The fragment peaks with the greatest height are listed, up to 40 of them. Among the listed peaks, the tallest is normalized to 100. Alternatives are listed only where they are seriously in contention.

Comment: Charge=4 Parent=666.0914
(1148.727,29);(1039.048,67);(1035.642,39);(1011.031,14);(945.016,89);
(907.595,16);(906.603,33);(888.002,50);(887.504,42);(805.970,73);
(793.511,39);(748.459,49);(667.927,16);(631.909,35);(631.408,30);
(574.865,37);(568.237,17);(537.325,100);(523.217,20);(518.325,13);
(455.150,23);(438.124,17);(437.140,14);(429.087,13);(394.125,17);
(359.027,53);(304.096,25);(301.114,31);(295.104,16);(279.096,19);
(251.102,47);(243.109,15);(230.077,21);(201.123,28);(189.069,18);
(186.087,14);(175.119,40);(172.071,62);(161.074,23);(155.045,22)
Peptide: GNANDIGMDYDYALLELKKPHKR
How sure: high
Modified residues: none
Monoisotopic mass: 2660.3381 Da
Matched intensity: 84%
Bonds covered: 14 of 22
Source protein: Serine protease 23 (Prss23, Q9D6X6)
Location: 235-257
Observed mass: 2660.336 Da
Residues the ladder does not order: G1-N2, N4-I6, G7-M8, Y12-A13, P20-K22
Assignments: 537.325: y4 | 945.016: y15 2+ | 805.970: y13 2+ | 1039.048: y17 2+ | 172.071: b2 | 888.002: y14 2+ M+1 | 748.459: y12 2+ | 251.102: int DY-CO | 887.504: y14 2+ | 175.119: y1 | 793.511: y6 | 1035.642: y8 | 574.865: y9 2+ | 631.909: y10 2+ M+1 | 906.603: y7 | 301.114: int AND | 631.408: y10 2+ | 1148.727: y9 | 304.096: int GMD | 455.150: b5-NH3 | 161.074: int GM-CO | 155.045: b2-NH3 | 230.077: int ND | 279.096: int DY | 189.069: int GM | 568.237: b6-NH3 | 394.125: int DYD | 243.109: b3 | 186.087: int NA | 518.325: y8 2+

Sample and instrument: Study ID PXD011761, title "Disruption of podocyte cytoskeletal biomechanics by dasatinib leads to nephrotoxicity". Species sampled: Mus musculus. Sample details: strain: conditionally immortalized mouse podocyte line; material: differentiated podocytes (cultured cells); treatment: dasatinib; dose: 2 µM; time: 1 h treatment; extract: phosphotyrosine immunoprecipitation, in-gel trypsin digest. Proteins were digested with trypsin. Acquired on Q Exactive.